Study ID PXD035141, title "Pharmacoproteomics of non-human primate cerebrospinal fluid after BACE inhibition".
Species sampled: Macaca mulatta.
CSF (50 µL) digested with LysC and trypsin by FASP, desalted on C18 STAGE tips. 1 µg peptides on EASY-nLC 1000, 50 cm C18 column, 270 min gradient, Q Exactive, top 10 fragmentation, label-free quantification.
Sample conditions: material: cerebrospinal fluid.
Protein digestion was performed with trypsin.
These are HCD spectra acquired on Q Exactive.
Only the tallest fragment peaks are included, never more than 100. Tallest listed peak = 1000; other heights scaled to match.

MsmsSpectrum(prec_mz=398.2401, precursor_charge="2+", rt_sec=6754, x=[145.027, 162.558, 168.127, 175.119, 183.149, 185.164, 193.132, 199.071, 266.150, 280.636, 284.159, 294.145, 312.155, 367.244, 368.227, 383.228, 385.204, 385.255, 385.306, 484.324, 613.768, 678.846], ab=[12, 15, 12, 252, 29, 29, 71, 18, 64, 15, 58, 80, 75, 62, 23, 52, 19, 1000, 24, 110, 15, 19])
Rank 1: (pyro)-QSIVPLR [98%]
PTMs: cyclisation to pyroglutamate on the N-terminus
Elemental formula: C36H62N10O10
Explained intensity: 82%
Neutral mass: 794.466 Da
Marked peaks: y1 = 175.119; b2 = 199.071; a3 = 284.159; b3-H2O = 294.145; b3 = 312.155; y3-H2O = 367.244; y3-NH3 = 368.227; y3 = 385.255; y4 = 484.324